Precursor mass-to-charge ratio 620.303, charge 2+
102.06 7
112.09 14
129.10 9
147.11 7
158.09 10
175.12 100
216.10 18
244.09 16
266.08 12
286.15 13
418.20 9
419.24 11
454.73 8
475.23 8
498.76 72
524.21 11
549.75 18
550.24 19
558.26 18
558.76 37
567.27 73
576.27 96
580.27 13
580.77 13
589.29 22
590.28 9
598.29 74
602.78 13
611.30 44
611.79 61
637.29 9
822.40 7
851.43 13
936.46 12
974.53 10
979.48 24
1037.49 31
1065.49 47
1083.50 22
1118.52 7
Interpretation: unassigned
Neutral mass: 1238.591 Da

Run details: Species sampled: Saccharomyces cerevisiae. Sample conditions: material: mitochondria; genotype: fmp40 deletion; method: Orbitrap Exploris 480, DDA positive mode. Cleavage enzyme: trypsin. Fragmentation was carried out by HCD.